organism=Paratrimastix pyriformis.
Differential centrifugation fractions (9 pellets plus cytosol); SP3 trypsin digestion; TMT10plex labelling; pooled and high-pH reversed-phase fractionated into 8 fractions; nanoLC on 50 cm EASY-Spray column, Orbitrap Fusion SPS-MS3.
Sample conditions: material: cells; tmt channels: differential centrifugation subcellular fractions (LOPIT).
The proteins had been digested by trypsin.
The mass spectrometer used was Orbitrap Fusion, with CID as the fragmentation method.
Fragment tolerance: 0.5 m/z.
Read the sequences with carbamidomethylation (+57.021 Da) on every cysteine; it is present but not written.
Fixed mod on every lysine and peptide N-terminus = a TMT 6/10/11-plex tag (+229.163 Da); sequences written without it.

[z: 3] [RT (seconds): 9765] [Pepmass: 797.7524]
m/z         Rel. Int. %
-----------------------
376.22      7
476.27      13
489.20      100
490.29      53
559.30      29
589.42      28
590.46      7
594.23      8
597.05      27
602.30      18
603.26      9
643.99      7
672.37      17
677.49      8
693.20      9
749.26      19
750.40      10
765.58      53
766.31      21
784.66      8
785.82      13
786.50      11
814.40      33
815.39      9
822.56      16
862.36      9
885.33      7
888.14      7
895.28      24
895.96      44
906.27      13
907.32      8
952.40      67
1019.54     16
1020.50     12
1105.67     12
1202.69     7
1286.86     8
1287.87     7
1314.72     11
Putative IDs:
- FVLPGAPEFVNEIM(+15.99)IPCGR 99%
Calculated mass: 2390.2330 Da
Matched intensity: 59%
Bonds covered: 8 of 18
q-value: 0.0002
Source protein: Pyruvate:ferredoxin oxidoreductase (PAPYR_5359, A0ABQ8UHW7)
Protein's organism: Paratrimastix pyriformis
Precursor neutral mass: 2390.235 Da
Residues the ladder does not order: F1-V2, P4-A6, P7-V10, N11-E12, P16-R19
Fragment matches:
- b2, 476.27
- y4, 489.20
- b3, 589.42
- b3 iso1, 590.46
- y5, 602.30
- y5 iso1, 603.26
- b10²⁺, 643.99
- y6, 749.26
- y6 iso1, 750.40
- b12²⁺, 765.58
- a6, 786.50
- b6, 814.40
- b6 iso1, 815.39
- y7, 862.36
- b14²⁺, 895.96
- b15²⁺, 952.40
- y9, 1105.67
- b10, 1286.86
- b10 iso1, 1287.87